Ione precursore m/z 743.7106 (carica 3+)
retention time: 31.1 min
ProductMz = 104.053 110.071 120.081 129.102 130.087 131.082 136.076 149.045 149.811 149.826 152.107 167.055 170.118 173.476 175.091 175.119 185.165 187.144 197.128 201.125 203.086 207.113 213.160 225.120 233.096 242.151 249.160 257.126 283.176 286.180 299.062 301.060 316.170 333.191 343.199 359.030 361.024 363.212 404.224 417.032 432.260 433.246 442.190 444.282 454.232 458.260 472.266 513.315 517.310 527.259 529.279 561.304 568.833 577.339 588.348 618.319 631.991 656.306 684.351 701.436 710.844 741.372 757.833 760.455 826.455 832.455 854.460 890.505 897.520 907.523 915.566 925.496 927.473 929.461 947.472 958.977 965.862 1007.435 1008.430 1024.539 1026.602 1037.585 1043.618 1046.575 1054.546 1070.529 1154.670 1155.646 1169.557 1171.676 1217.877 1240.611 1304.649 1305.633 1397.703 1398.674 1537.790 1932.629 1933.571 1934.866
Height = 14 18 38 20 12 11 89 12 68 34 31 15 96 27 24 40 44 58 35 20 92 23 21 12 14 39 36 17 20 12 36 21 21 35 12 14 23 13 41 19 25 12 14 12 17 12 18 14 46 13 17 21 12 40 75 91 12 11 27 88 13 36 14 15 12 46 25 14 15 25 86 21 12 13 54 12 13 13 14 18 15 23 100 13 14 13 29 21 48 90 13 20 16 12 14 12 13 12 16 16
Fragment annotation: 175.12 -> y1+ +R, 333.19 -> y3+ +SA, 432.26 -> y4+ +V, 561.30 -> y5+ +E, 618.32 -> y6+ +G, 832.46 -> y7+ +K(hib), 947.47 -> y8+ +D, 1304.65 -> y11+ +EDI, 472.27 -> b4+, 684.35 -> b6+ +PD, 741.37 -> b7+ +G, 854.46 -> b8+ +L, 925.50 -> b9+ +A, 1054.55 -> b10+ +E, 1169.56 -> b11+ +D, 1397.70 -> b13+ +ID, 316.17 -> y3-NH3+, 929.46 -> y8-H2O+, 1070.53 -> y19-H2O++, 242.15 -> int. GLA, 454.23 -> int. PDGLA, 120.08 -> imm(F)
Match: ARPFPDGLAEDIDK(hib)GEVSAR (prob. 90%)
Theoretical neutral mass: 2228.1073 Da
Precursor error: +1.2 ppm
Matched intensity: 24%
Cleavages seen: 14 of 19
Protein match: Elongation factor 2 (Eef2, P58252)
Location: 606-625

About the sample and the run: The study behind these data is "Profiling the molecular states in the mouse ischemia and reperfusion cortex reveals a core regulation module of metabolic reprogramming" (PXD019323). In terms of species, the sample is from Mus musculus. Digestion: trypsin. The instrument in this experiment was Q Exactive Plus; ions were fragmented by HCD.